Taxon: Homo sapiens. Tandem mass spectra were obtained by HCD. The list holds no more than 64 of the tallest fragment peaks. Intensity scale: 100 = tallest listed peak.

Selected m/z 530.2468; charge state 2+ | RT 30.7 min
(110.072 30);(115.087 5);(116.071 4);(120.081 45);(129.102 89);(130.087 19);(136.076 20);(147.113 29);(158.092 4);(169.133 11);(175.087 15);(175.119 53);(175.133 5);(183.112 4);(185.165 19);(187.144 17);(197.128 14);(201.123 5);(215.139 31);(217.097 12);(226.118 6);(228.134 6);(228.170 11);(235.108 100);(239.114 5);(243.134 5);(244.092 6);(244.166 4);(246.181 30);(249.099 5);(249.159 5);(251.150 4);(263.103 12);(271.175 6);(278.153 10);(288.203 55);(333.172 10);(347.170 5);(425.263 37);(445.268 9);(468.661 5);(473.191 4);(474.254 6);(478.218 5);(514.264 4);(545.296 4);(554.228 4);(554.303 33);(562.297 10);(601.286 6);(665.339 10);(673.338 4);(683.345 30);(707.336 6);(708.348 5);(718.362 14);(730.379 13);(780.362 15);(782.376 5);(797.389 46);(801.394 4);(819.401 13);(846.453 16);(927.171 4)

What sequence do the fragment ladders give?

The precursor m/z of 530.2468 at charge 2+ translates to a neutral mass of 1058.479 Da.

y ladder from the C-terminus, baseline water + proton = 19.018:
y1 175.119: +156.101 = R
y2 288.203: +113.084 = L/I
y3 425.263: +137.060 = H
y4 554.303: +129.040 = E
y5 683.345: +129.042 = E
y6 797.389: +114.044 = N
MH+ - last y ion: 262.10 = a gap that may be D + F, or M + M (this step gives no order)

So far the sequence reads [262.10]NEEHLR, with masses in place of the unread parts. L stands for leucine or isoleucine, which have the same mass.

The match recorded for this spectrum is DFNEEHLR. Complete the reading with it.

DF accounts for the 262.10 gap (calc. 262.095).
The peptide's calculated mass is 1058.478 Da.

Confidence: near certain
Explained peaks:
175.119	y1+
288.203	y2+
425.263	y3+
554.303	y4+
683.345	y5+
797.389	y6+
263.103	b2+
158.092	y1-NH3+
271.175	y2-NH3+
665.339	y5-H2O+
333.172	y5-H2O++
780.362	y6-NH3+
235.108	a2+
244.092	internal-NE
251.150	internal-HL
110.072	Imm-H
120.081	Imm-F